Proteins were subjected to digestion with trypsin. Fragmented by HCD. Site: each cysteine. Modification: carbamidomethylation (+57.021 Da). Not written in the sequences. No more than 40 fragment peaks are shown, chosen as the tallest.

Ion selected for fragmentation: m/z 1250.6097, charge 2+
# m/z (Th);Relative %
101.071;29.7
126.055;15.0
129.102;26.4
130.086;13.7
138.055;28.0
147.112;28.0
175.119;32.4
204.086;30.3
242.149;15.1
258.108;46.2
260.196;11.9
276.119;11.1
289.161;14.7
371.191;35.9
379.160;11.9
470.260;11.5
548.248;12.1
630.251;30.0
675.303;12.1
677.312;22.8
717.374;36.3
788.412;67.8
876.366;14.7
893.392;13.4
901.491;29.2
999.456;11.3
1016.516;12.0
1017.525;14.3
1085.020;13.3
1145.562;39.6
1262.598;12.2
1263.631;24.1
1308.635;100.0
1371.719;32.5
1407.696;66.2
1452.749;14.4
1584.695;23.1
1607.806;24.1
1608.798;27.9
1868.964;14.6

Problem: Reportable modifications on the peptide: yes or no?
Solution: No, none to report.

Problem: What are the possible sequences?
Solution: SSTLFNNESLVYEDIANDDLLK
How sure: 99%
Other contenders: n/a

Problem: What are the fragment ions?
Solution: 147.112 [y1]; 260.196 [y2]; 717.374 [y6]; 788.412 [y7]; 901.491 [y8]; 1016.516 [y9]; 1145.562 [y10]; 1308.635 [y11]; 1407.696 [y12]; 1607.806 [y14]; 276.119 [b3]; 893.392 [b8]; 129.102 [y1-H2O]; 130.086 [y1-NH3]; 258.108 [b3-H2O]; 371.191 [b4-H2O]; 876.366 [b8-NH3]; 1017.525 [y9 13C]; 1608.798 [y14 13C]

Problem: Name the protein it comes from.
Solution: ATPase family AAA domain-containing protein 5 (ATAD5, Q96QE3), residues 530 to 551.

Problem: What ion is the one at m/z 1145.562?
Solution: m/z 1145.562 = y10; the last 10 residues (EDIANDDLLK), charge 1+.